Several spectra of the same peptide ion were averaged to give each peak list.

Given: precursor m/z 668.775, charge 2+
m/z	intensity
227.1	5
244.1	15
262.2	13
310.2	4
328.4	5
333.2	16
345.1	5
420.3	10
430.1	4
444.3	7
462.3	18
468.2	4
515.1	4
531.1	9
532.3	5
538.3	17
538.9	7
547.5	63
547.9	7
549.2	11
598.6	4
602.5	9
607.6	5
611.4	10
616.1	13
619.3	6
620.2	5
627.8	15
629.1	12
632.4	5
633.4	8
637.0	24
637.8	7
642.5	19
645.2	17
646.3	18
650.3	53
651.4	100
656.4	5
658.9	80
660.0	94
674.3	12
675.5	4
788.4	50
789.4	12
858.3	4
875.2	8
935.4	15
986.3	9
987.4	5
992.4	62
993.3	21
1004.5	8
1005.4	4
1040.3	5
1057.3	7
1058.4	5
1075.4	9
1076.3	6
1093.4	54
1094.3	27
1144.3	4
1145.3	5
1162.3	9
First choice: DQTGM[Oxidation]NPDEASR
Match confidence: almost certain, 99%
Formula: C50H81N17O24S | Monoisotopic mass: 1335.5361 Da | Intensity explained: 59% | From protein: Protein phosphatase 2C homolog C10F6.17c (SPAC10F6.17c, O14189) | Organism: Schizosaccharomyces pombe
Explained peaks:
227.1	5	b2-NH3
244.1	15	b2
262.2	13	y2
310.2	4	unknown
328.4	5	unknown
333.2	16	y3
345.1	5	b3
420.3	10	unknown
430.1	4	unknown
444.3	7	y4-H2O
462.3	18	y4
468.2	4	y8++
515.1	4	unknown
531.1	9	b5-H2O
532.3	5	unknown
538.3	17	unknown
538.9	7	unknown
547.5	63	y10++
547.9	7	unknown
549.2	11	b5
598.6	4	unknown
602.5	9	y11-H2O++
607.6	5	unknown
611.4	10	y11++
616.1	13	unknown
619.3	6	unknown
620.2	5	unknown
627.8	15	unknown
629.1	12	unknown
632.4	5	unknown
633.4	8	unknown
637.0	24	unknown
637.8	7	unknown
642.5	19	unknown
645.2	17	b6-H2O
646.3	18	b6-NH3
650.3	53	unknown
651.4	100	unknown
656.4	5	y6-H2O
658.9	80	unknown
660.0	94	precursor-H2O++
674.3	12	y6
675.5	4	unknown
788.4	50	y7
789.4	12	y7 M+1
858.3	4	b8-NH3
875.2	8	b8
935.4	15	y8
986.3	9	b9-H2O
987.4	5	unknown
992.4	62	y9
993.3	21	y9 M+1
1004.5	8	b9
1005.4	4	b9 M+1
1040.3	5	unknown
1057.3	7	b10-H2O
1058.4	5	unknown
1075.4	9	b10
1076.3	6	b10 M+1
1093.4	54	y10
1094.3	27	y10 M+1
1144.3	4	unknown
1145.3	5	unknown
1162.3	9	b11

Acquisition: The material is from Schizosaccharomyces pombe. The experiment used CID for fragmentation. Fragments were measured at unit resolution, so match them within 0.5 m/z.